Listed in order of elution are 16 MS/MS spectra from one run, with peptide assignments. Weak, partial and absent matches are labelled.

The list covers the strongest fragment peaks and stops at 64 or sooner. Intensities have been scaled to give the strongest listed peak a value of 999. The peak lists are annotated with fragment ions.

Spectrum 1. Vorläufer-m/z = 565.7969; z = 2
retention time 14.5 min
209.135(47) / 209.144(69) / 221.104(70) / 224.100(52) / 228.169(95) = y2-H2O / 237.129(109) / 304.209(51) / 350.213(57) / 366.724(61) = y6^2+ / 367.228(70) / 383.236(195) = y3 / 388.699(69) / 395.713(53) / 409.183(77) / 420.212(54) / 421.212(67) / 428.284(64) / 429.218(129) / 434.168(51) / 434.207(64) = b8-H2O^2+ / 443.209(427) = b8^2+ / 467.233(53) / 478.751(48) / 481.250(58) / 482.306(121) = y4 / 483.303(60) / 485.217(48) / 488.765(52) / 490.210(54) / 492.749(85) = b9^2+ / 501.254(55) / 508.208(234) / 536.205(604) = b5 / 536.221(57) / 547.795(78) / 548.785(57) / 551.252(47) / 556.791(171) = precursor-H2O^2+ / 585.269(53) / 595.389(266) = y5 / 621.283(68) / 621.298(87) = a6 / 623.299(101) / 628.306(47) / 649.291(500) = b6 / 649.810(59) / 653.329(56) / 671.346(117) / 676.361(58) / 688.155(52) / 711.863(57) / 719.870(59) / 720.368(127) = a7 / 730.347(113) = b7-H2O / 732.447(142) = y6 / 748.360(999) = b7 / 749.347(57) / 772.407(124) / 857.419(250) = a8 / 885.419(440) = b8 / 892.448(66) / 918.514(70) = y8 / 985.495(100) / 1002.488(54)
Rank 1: [Glu->pyro-Glu]-ETGEHLVHVK
Conf.: 0.75
Could also be: n/a

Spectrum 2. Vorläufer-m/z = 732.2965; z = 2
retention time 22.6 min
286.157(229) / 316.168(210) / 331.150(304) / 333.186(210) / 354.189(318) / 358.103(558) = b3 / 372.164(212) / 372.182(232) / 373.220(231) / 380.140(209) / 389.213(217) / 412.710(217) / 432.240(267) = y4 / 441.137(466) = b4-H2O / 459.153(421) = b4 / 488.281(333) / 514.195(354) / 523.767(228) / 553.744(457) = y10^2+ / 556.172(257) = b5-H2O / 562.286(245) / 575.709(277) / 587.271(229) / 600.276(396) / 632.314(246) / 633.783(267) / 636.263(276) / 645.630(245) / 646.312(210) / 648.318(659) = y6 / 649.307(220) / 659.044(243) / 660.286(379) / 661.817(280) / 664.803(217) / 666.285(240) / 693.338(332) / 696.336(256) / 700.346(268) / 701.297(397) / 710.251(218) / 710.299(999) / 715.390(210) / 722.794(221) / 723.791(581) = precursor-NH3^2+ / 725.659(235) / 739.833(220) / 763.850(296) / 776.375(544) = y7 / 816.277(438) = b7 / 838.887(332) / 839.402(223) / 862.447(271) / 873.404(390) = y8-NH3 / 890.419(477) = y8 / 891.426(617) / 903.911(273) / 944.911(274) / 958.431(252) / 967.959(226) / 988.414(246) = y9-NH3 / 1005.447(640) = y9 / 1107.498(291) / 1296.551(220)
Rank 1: C[Pyro-carbamidomethyl]DVTDNQSEVADK
Conf.: 0.70
Could also be: n/a

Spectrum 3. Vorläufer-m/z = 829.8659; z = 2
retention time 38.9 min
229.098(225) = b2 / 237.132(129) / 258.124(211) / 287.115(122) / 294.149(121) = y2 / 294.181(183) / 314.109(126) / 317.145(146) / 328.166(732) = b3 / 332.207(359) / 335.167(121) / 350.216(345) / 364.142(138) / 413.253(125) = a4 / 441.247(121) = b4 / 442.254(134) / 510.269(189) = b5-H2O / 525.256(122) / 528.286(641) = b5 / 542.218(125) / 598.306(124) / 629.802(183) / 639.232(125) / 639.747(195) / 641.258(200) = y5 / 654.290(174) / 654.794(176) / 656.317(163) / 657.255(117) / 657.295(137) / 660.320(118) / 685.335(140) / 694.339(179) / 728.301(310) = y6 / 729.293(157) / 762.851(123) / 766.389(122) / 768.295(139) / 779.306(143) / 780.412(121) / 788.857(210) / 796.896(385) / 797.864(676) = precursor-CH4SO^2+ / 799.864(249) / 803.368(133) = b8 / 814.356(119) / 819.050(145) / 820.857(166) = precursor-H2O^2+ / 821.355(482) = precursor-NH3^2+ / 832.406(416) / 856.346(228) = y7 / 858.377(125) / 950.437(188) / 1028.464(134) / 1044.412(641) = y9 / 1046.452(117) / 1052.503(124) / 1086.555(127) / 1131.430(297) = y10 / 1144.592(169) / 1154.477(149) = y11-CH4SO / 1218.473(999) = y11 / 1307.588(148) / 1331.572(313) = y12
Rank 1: PMVISSGMQSMDTM[Oxidation]K
Conf.: 0.60
Could also be: PMVISSGMQSM[Oxidation]DTMK [0.35]
Source protein: N-acetylneuraminate-9-phosphate synthase (NANS, Q9NR45); Organism: Homo sapiens

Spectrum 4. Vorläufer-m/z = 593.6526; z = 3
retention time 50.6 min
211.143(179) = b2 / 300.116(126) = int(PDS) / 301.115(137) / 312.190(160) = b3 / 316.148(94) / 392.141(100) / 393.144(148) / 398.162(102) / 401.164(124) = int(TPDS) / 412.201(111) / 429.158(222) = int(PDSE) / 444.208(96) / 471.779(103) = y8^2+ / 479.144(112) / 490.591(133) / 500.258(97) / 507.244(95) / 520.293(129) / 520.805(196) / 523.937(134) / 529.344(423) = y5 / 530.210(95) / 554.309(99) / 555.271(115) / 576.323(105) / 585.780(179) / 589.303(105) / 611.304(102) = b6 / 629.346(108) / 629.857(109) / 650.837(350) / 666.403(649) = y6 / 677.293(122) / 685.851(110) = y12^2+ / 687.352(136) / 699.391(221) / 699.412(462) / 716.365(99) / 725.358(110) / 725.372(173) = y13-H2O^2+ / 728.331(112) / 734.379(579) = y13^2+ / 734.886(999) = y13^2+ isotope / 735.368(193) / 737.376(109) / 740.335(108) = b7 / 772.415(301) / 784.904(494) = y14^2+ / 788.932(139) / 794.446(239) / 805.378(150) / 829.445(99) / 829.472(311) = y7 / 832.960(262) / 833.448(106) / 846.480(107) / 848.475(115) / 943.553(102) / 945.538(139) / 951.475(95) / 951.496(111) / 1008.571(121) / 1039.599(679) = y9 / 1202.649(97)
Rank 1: PLTPDSEPLYHAVIAR
Conf.: 0.99
Could also be: n/a
Calculated monoisotopic mass: 1777.9363 Da; Precursor error: -0.2 ppm; Matched intensity: 45%; Source protein: Arylsulfatase D (ARSD, P51689); Organism: Homo sapiens; Stretches of unproven order: P1-L2, D5-S6, A12-R16

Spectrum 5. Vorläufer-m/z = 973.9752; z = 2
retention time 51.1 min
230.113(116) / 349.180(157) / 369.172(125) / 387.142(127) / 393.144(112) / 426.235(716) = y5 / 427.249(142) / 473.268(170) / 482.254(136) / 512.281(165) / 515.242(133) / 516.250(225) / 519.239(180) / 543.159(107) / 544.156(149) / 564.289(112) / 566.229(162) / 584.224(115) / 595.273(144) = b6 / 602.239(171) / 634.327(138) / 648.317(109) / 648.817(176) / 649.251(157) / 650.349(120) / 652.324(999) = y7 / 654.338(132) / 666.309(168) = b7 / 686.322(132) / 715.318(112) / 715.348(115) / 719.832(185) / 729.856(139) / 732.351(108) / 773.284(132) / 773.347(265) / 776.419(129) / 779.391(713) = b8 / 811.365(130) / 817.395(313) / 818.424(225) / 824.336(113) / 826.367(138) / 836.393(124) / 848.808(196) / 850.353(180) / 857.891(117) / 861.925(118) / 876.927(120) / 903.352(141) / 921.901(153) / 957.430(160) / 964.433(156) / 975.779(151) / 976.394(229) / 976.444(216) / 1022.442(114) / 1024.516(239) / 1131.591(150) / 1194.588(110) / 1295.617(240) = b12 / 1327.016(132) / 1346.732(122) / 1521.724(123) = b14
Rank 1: EPAPAEALPQQYPEPAPAA
Conf.: 0.70
Could also be: n/a

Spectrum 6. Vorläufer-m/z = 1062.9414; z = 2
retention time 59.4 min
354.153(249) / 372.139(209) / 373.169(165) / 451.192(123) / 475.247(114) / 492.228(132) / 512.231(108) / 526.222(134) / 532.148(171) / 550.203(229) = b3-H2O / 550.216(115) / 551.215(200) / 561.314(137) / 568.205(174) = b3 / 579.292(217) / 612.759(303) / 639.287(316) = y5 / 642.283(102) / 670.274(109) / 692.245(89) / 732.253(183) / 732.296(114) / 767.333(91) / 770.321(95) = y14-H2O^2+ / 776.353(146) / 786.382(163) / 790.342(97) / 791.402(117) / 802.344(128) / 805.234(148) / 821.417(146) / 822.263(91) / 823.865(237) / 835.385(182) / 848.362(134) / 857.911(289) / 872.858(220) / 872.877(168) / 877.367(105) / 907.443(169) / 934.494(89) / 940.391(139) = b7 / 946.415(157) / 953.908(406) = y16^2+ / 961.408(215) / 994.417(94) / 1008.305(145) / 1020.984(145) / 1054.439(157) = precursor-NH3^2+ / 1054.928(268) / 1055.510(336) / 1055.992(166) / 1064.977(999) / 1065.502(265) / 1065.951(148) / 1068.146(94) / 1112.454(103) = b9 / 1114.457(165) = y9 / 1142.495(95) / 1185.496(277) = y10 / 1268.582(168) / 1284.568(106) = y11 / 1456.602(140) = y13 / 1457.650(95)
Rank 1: W[Dioxidation]YWTGDVATMNEQGFC[Carbamidomethyl]K
Conf.: 0.25
Could also be: WYW[Dioxidation]TGDVATMNEQGFC[Carbamidomethyl]K [0.15]

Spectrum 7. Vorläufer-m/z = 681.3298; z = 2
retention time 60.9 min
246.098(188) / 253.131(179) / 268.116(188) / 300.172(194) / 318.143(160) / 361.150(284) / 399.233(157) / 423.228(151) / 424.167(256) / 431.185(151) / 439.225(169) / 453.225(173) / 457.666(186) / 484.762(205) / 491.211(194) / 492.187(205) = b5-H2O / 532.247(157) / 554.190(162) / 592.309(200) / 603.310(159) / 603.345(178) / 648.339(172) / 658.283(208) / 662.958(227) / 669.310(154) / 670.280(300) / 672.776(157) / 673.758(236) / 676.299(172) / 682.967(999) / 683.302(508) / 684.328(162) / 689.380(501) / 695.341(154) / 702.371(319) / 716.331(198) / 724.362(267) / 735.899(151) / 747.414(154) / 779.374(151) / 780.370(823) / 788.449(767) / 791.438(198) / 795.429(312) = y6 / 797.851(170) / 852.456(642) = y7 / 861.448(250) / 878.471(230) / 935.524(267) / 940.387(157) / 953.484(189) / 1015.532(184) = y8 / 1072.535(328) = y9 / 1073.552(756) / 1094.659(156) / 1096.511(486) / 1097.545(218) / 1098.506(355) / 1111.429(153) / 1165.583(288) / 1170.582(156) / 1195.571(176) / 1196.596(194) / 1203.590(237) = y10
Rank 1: SAMGYGSYLVWK
Conf.: 0.90
Could also be: n/a
Calculated monoisotopic mass: 1360.6486 Da; Precursor error: -2.6 ppm; Matched intensity: 11%; Source protein: Translocator protein (TSPO, P30536); Organism: Homo sapiens; Stretches of unproven order: S1-A2, S7-K12

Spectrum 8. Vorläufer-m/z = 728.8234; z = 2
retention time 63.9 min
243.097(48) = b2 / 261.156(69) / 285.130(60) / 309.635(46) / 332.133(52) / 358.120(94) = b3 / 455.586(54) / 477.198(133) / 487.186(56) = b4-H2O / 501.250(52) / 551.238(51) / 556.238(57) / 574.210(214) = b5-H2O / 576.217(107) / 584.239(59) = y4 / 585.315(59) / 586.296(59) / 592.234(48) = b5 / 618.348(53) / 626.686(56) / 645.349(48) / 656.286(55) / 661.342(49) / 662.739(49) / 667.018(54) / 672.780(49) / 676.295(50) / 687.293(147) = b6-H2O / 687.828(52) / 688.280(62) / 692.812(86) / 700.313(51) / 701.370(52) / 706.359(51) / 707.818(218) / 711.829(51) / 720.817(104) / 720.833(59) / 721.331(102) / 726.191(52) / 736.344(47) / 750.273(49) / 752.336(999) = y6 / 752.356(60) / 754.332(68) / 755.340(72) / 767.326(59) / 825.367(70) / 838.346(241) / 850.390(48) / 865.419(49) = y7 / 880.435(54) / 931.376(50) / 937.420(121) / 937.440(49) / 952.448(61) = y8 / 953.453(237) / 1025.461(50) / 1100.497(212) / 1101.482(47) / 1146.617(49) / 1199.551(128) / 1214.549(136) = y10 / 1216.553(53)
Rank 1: [Delta:H(2)C(2)]-SEDFSLPAYMDR
Conf.: 0.60
Could also be: n/a

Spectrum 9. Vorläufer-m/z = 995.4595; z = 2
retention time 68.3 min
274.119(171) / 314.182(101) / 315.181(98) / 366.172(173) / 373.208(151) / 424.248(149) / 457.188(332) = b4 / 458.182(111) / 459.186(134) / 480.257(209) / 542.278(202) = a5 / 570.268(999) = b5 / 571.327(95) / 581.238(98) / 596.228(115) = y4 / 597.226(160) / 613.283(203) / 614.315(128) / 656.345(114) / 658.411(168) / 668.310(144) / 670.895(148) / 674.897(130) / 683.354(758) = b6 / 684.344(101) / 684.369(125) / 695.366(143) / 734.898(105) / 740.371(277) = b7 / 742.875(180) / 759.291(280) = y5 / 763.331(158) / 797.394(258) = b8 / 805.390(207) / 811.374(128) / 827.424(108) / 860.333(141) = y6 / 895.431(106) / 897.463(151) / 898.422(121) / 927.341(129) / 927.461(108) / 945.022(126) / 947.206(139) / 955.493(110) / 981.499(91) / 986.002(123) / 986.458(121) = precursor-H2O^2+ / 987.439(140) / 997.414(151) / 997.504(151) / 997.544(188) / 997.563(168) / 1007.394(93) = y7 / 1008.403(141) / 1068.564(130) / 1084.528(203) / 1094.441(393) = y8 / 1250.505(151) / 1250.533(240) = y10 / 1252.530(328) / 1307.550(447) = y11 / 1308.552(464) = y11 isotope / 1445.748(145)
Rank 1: [Delta:H(2)C(2)]-VGNC[Carbamidomethyl]LIGGVSFTYC[Carbamidomethyl]C[Carbamidomethyl]TR
Conf.: 0.90
Could also be: n/a
Calculated monoisotopic mass: 1988.8907 Da; Precursor error: +6.9 ppm; Matched intensity: 42%; Source protein: Defensin alpha 4 (DEFA4, P12838); Organism: Homo sapiens; Stretches of unproven order: V1-C4, C14-R17

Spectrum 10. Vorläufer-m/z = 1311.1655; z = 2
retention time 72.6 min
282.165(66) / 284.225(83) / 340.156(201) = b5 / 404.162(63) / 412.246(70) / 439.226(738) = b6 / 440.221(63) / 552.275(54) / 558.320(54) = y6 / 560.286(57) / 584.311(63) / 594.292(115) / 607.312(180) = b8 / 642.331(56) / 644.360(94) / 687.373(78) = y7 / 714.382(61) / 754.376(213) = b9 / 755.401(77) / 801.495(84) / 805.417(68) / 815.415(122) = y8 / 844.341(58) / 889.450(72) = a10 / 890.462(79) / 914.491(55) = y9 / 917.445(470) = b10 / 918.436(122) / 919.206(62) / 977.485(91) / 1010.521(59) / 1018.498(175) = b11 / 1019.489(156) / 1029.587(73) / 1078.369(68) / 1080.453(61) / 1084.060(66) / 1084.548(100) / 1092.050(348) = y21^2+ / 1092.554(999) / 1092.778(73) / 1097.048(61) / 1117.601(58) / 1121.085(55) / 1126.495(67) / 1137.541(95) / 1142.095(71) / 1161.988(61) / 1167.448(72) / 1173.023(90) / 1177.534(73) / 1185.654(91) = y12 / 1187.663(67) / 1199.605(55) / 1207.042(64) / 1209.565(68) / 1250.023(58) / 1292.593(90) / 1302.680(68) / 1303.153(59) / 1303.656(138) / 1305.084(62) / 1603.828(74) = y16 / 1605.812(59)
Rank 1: [Delta:H(2)C(2)]-AGGAGVPAFYTPTGYGTLVQEGGSPIK
Conf.: 0.40
Could also be: n/a

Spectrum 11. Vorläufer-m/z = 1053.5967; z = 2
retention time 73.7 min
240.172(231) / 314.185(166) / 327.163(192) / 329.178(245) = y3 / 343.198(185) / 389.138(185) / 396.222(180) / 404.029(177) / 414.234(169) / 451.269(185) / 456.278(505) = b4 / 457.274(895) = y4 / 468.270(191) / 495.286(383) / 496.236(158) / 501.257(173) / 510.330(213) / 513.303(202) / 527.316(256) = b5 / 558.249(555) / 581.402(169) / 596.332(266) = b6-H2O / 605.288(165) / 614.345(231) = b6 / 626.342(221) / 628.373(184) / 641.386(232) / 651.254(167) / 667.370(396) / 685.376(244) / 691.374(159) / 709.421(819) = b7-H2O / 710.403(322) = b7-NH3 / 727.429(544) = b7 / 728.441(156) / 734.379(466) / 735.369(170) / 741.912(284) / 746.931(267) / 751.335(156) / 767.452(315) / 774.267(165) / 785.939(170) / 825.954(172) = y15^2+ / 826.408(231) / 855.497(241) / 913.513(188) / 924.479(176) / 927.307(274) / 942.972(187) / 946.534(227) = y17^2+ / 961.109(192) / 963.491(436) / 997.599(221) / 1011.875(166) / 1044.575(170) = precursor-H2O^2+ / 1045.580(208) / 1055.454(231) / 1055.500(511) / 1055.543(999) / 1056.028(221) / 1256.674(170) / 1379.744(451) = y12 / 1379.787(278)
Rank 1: TILQASLPQNDIEILKPVN
Conf.: 0.85
Could also be: n/a
Calculated monoisotopic mass: 2105.1732 Da; Precursor error: +2.7 ppm; Matched intensity: 29%; Source protein: Intermembrane lipid transfer protein VPS13C (VPS13C, Q709C8); Organism: Homo sapiens; Stretches of unproven order: T1-I2, L3-Q4, P8-L15, P17-N19

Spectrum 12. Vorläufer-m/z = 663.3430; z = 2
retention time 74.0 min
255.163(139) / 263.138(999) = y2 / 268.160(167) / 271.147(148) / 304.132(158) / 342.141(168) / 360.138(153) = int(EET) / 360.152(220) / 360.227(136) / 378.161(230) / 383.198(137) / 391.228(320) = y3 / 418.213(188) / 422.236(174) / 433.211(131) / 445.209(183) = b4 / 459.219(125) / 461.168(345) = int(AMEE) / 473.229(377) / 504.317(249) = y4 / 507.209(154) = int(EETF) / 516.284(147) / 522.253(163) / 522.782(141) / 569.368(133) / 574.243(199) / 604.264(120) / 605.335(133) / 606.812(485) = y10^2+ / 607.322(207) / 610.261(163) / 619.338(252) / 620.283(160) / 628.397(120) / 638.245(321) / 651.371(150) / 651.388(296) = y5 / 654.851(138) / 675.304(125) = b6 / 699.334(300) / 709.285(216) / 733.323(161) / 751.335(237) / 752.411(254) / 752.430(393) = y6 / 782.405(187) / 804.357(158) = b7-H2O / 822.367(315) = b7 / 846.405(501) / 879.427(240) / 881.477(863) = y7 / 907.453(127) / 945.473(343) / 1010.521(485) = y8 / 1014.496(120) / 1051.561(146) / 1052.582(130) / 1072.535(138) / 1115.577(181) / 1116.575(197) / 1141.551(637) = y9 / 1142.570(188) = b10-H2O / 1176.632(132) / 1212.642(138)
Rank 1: LAMEETFLKPF
Conf.: 0.99
Could also be: n/a
Calculated monoisotopic mass: 1324.6737 Da; Precursor error: -1.7 ppm; Matched intensity: 42%; Source protein: Atlastin-1 (ATL1, Q8WXF7); Organism: Homo sapiens; Stretches of unproven order: P10-F11

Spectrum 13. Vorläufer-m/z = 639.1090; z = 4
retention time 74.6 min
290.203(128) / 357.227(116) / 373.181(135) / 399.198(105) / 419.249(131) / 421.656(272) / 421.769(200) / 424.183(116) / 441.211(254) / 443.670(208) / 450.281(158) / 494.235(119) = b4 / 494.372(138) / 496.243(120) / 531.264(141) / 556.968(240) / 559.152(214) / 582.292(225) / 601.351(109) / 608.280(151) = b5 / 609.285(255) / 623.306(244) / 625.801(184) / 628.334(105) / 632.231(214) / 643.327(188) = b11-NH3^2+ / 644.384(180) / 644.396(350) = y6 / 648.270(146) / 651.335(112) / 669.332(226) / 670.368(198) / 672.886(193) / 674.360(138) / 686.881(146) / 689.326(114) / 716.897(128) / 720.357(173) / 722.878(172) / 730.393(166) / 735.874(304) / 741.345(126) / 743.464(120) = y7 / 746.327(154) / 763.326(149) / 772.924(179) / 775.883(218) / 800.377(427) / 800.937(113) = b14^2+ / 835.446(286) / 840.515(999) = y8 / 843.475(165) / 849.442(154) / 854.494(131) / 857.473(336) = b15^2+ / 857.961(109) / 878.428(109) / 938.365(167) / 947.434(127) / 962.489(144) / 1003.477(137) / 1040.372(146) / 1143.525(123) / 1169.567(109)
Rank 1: NELHNLLDKPQLQGIPVLVLGN[Deamidated]K
Conf.: 0.60
Could also be: n/a

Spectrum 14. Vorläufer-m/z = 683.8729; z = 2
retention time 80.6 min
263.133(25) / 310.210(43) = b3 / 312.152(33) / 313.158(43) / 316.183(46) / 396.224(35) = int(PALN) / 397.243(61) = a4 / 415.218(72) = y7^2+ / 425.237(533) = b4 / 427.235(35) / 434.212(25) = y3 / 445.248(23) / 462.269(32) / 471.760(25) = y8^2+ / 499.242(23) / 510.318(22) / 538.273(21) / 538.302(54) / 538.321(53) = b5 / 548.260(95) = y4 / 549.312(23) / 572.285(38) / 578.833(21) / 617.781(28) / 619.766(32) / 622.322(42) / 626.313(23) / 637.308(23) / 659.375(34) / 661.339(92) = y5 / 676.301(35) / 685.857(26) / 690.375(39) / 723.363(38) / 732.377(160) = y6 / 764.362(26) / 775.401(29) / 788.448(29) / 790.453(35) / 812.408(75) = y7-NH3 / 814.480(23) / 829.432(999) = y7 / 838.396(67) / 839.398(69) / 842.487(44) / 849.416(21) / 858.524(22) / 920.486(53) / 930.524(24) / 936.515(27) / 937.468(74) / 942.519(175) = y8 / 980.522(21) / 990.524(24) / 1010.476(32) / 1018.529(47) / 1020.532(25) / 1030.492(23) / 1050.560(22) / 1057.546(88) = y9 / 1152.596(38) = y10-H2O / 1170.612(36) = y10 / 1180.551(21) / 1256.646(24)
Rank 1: [Delta:H(2)C(2)]-IGLDLPALNMQR
Conf.: 0.90
Could also be: n/a
Calculated monoisotopic mass: 1365.7439 Da; Precursor error: -9.2 ppm; Matched intensity: 63%; Source protein: Myeloperoxidase (MPO, P05164); Organism: Homo sapiens; Stretches of unproven order: I1-G2, M10-R12

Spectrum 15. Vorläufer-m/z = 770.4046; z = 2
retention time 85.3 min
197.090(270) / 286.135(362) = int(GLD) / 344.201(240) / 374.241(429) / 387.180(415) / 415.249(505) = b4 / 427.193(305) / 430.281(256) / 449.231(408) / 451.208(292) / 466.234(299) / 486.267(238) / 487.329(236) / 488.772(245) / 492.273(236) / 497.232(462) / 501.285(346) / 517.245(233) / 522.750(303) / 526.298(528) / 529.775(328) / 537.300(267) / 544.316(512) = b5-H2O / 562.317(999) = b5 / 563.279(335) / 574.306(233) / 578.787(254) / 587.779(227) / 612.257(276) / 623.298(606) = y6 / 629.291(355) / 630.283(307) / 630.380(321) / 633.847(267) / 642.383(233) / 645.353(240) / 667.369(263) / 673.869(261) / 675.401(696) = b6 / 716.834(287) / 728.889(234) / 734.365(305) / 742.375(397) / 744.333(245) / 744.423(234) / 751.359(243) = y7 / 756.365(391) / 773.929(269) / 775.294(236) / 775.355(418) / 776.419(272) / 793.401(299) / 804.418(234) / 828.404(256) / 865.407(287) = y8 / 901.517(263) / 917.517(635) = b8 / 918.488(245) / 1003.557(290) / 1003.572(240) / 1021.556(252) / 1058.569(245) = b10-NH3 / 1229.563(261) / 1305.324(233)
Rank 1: LLSTFLNQTGLDAF
Conf.: 0.70
Could also be: n/a

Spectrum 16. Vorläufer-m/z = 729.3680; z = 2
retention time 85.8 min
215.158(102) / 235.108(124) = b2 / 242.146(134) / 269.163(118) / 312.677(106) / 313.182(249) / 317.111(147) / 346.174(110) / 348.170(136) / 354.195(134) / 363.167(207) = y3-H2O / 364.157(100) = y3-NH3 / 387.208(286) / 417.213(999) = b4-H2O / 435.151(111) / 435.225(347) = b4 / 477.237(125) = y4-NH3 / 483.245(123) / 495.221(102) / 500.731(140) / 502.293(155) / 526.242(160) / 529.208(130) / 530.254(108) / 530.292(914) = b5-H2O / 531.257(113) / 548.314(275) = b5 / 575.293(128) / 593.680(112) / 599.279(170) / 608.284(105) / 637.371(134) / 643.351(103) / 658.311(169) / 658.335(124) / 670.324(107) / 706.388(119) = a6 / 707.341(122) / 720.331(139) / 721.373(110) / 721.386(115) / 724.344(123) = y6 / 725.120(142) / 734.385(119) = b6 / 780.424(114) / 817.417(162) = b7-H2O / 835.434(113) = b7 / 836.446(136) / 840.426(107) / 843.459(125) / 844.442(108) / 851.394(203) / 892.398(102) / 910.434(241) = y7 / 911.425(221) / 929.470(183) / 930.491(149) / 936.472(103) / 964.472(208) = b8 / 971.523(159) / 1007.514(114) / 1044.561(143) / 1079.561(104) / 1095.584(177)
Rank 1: AYLSIWTELQAY
Conf.: 0.99
Could also be: n/a
Calculated monoisotopic mass: 1456.7238 Da; Precursor error: -1.6 ppm; Matched intensity: 38%; Source protein: Adenylyl cyclase-associated protein 1 (CAP1, Q01518); Organism: Homo sapiens; Stretches of unproven order: A1-Y2, L3-S4, L9-Y12

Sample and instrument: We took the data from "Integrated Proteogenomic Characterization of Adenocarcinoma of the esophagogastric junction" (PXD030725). Organism(s): Homo sapiens. Sample details: material: esophagogastric junction tissue. The proteins had been digested by trypsin. These spectra were measured on autoflex.